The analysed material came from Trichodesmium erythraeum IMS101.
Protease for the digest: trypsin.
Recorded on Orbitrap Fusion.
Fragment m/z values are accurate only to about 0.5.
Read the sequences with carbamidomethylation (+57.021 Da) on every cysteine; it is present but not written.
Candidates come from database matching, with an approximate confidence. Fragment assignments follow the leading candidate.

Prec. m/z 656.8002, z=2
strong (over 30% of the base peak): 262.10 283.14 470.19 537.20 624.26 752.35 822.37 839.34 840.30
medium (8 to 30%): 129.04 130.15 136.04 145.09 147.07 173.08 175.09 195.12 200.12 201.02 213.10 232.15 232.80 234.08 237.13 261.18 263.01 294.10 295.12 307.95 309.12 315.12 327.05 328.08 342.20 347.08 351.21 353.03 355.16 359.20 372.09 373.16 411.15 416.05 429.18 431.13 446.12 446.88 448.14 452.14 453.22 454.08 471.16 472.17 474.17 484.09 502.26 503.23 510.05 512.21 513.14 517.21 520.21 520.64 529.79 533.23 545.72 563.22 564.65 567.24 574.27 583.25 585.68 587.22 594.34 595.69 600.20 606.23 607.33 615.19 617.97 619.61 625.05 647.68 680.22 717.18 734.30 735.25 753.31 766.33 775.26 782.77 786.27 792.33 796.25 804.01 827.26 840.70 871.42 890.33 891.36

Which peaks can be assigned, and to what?
175.09  y1 +R
262.10  y2 +S
537.20  y4 +FQ
624.26  y5 +S
752.35  y6 +Q
839.34  y7 +S
213.10  b2 +[-17.0265]-QT
327.05  b3 +N
474.17  b4 +F
373.16  y3-NH3
520.21  y4-NH3
822.37  y7-NH3
195.12  b2-H2O
309.12  b3-H2O
446.12  a4
647.68  precursor-H2O^2
753.31  y6 M+1
840.30  y7 M+1

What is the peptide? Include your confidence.
[-17.0265]-QTNFSQSFQSR [99%]